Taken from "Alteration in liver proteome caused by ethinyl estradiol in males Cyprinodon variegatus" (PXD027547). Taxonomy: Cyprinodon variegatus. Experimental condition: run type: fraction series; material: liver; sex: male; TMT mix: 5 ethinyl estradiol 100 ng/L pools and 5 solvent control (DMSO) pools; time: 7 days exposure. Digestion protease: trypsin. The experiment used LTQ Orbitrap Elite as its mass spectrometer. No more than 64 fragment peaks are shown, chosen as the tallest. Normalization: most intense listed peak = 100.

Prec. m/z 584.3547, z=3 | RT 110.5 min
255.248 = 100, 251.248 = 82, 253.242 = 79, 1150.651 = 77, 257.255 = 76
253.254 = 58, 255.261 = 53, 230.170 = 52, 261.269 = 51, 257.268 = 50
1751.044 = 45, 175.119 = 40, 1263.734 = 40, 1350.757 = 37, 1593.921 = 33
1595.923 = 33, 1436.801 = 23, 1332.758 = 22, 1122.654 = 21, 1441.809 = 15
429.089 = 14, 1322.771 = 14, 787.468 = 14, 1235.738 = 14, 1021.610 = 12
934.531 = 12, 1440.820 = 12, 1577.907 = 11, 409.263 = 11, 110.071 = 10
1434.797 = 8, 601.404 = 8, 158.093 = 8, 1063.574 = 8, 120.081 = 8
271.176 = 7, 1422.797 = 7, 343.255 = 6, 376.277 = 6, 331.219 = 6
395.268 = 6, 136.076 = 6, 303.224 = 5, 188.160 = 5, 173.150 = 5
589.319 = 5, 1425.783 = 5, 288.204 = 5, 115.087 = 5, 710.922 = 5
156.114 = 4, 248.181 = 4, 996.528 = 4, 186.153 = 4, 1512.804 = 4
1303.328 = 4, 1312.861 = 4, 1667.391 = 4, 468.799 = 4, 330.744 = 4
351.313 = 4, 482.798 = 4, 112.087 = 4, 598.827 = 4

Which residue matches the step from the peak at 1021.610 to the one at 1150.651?
The two peaks differ by 129.041; this matches glutamate (E), residue mass 129.043.

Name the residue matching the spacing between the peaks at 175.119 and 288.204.
It works out to 113.085, which fits leucine or isoleucine (L/I) (residue mass 113.084).

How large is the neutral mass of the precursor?
1750.042 Da = 3 × (m/z − 1.00728).

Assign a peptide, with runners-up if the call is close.
  [+229.1629]-TK[+229.1629]EFGELSIIR, probability 0.99

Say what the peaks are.
1150.651 (b6) | 230.170 (intact tag) | 1751.044 (precursor) | 175.119 (y1) | 1263.734 (b7) | 1350.757 (b8) | 1332.758 (b8-H2O) | 1122.654 (a6) | 1322.771 (a8) | 787.468 (y7) | 1235.738 (a7) | 1021.610 (b5) | 934.531 (y8) | 409.263 (b3²⁺) | 601.404 (y5) | 158.093 (y1-NH3) | 1063.574 (y9) | 120.081 (Imm-F) | 271.176 (y2-NH3) | 331.219 (b1) | 303.224 (a1) | 288.204 (y2) | 710.922 (y10²⁺) | 482.798 (b4²⁺) | 112.087 (Imm-R-NH3)